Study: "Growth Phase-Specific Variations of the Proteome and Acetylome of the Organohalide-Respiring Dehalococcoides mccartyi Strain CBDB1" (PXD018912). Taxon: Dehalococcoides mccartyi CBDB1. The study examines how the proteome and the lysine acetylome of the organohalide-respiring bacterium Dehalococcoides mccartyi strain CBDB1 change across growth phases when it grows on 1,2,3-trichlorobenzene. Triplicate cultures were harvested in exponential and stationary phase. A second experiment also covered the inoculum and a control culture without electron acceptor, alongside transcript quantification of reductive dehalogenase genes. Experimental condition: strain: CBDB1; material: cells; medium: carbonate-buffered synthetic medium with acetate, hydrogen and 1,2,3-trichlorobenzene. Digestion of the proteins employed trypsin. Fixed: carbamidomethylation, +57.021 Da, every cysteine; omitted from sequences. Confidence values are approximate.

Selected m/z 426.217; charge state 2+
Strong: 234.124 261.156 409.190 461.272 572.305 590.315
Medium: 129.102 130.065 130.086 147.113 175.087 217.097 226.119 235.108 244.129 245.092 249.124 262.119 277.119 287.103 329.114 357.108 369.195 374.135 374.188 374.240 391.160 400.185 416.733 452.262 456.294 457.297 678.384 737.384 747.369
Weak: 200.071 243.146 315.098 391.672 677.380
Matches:
* NFESLNK, 99%
Mods: none
Calculated mass: 850.4185 Da
Intensity explained: 66%
Cleavages seen: 6 of 6
Protein match: Zinc-ribbon domain-containing protein (cbdbA914, A0A916KMH0)
Position in protein: 168-174
Assigned peaks: 129.102 [y1-H2O]; 130.086 [y1-NH3]; 147.113 [y1]; 234.124 [a2]; 243.146 [y2-H2O]; 244.129 [y2-NH3]; 245.092 [b2-NH3]; 249.124 [internal FE-CO]; 261.156 [y2]; 262.119 [b2]; 277.119 [internal FE]; 369.195 [y6++]; 374.135 [b3-NH3]; 374.240 [y3]; 391.160 [b3]; 461.272 [y4]; 572.305 [y5-H2O]; 590.315 [y5]; 737.384 [y6]